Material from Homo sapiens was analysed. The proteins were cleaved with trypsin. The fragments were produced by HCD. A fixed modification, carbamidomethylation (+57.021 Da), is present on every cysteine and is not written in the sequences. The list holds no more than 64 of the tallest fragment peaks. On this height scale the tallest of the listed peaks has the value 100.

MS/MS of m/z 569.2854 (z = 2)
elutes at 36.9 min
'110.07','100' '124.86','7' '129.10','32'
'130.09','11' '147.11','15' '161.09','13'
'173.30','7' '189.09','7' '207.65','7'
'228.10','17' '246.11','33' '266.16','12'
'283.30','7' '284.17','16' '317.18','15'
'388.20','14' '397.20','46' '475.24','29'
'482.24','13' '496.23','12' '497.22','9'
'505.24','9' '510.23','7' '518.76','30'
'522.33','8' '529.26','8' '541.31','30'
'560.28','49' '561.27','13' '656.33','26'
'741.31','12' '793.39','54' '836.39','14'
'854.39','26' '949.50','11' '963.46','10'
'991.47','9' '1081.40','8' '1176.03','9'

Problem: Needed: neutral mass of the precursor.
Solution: 1136.556 Da = 2 × (m/z − 1.00728).

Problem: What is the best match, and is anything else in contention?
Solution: TSGVHDGSLHK
Confidence in the match: 0.99

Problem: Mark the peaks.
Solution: y1 = 147.11, y2 = 284.17, y5 = 541.31, y6 = 656.33, y7 = 793.39, y7^2 = 397.20, y9 = 949.50, y9^2 = 475.24, y10^2 = 518.76, b2 = 189.09, b3 = 246.11, b5 = 482.24, b8 = 741.31, b9 = 854.39, b10 = 991.47, b10^2 = 496.23, y1-H2O = 129.10, y1-NH3 = 130.09, y2-H2O = 266.16, y7-H2O^2 = 388.20, b3-H2O = 228.10, b9-H2O = 836.39, a2 = 161.09, a10 = 963.46, precursor-H2O^2 = 560.28, immonium H = 110.07

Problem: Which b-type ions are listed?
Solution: b2, b3, b5, b8, b9 and b10.

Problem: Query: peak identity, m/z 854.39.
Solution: The peak at m/z 854.39 is assigned to b9, which represents the first 9 residues (TSGVHDGSL), charge 1+.

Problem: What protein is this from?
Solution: Inactive serine protease PAMR1 (PAMR1, Q6UXH9), residues 472 to 482.